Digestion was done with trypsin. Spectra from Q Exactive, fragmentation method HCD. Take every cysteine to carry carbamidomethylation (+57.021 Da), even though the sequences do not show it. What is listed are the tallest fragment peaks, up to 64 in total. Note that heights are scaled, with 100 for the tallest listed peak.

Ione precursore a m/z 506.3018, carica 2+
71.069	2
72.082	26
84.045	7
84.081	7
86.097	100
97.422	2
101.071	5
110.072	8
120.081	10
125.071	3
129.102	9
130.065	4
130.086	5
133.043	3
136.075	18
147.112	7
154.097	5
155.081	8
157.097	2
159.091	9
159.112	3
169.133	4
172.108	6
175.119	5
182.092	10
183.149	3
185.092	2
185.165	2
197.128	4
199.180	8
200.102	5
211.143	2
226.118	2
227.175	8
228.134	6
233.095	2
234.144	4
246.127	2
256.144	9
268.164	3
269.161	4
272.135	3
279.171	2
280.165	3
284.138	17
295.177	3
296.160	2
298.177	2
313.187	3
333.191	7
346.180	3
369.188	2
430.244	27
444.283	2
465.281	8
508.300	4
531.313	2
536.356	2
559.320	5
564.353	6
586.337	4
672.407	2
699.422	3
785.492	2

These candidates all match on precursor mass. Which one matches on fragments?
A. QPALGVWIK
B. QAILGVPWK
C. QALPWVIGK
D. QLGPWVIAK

The answer is B.

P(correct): 99%
Peak assignments:
| m/z | ion |
|---|---|
| 147.11 | y1+ |
| 333.19 | y2+ |
| 430.24 | y3+ |
| 586.34 | y5+ |
| 699.42 | y6+ |
| 200.10 | b2+ |
| 313.19 | b3+ |
| 129.10 | y1-H2O+ |
| 130.09 | y1-NH3+ |
| 182.09 | b2-H2O+ |
| 295.18 | b3-H2O+ |
| 296.16 | b3-NH3+ |
| 465.28 | b5-H2O+ |
| 564.35 | b6-H2O+ |
| 101.07 | a1+ |
| 172.11 | a2+ |
| 157.10 | int(GV) |
| 169.13 | int(VP-CO) |
| 197.13 | int(VP) |
| 199.18 | int(IL-CO) |
| 227.18 | int(IL) |
| 256.14 | int(PW-CO) |
| 284.14 | int(PW) |
| 72.08 | V immonium |
| 84.05 | Q-NH3 immonium |
| 84.08 | K-NH3 immonium |
| 86.10 | L/I immonium |
| 159.09 | W immonium |